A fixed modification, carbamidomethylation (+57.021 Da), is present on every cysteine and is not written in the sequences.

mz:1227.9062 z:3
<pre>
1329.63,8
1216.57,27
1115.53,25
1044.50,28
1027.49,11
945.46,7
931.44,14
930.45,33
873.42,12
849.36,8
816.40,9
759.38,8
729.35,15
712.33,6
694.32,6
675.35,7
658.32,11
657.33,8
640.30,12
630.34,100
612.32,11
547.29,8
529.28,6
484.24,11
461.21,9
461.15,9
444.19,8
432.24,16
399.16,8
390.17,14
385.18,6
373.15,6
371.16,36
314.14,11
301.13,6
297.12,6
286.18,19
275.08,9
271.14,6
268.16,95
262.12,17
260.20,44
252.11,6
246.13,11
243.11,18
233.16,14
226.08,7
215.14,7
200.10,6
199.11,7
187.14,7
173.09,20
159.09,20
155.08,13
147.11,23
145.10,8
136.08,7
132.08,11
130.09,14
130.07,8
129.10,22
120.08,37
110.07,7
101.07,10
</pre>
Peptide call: ATIFNQAAQVWNHTFYWNCLTANGGGEPTGDLK
Match confidence: 99%
Formula: C165H237N45O50S | Error: -3.8 ppm | Cleavages seen: 15 of 32 | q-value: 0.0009
Fragment ions:
<pre>
1329.63,8 <n/a>
1216.57,27 <y13>
1115.53,25 <y12>
1044.50,28 <y11>
1027.49,11 <n/a>
945.46,7 <n/a>
931.44,14 <n/a>
930.45,33 <y10>
873.42,12 <y9>
849.36,8 <n/a>
816.40,9 <y8>
759.38,8 <y7>
729.35,15 <b7-17>
712.33,6 <n/a>
694.32,6 <n/a>
675.35,7 <b6>
658.32,11 <b6-17>
657.33,8 <b6-18>
640.30,12 <n/a>
630.34,100 <y6>
612.32,11 <n/a>
547.29,8 <b5>
529.28,6 <b5-18>
484.24,11 <int PTGDL>
461.21,9 <int FNQA>
461.15,9 <n/a>
444.19,8 <n/a>
432.24,16 <y4>
399.16,8 <n/a>
390.17,14 <int FNQ>
385.18,6 <int NQAA>
373.15,6 <n/a>
371.16,36 <int PTGD>
314.14,11 <int NQA>
301.13,6 <int WN>
297.12,6 <n/a>
286.18,19 <b3>
275.08,9 <int NC>
271.14,6 <int QAA>
268.16,95 <b3-18>
262.12,17 <int FN>
260.20,44 <y2>
252.11,6 <int NH>
246.13,11 <n/a>
243.11,18 <int NQ>
233.16,14 <n/a>
226.08,7 <n/a>
215.14,7 <int TI>
200.10,6 <int QA>
199.11,7 <int PT>
187.14,7 <int TI-28>
173.09,20 <b2>
159.09,20 <immonium W>
155.08,13 <b2-18>
147.11,23 <y1>
145.10,8 <a2>
136.08,7 <immonium Y>
132.08,11 <n/a>
130.09,14 <y1-17>
130.07,8 <n/a>
129.10,22 <y1-18>
120.08,37 <immonium F>
110.07,7 <immonium H>
101.07,10 <immonium Q>
</pre>

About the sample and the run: Proteolysis was carried out with trypsin. Fragmentation: HCD; instrument: Q Exactive.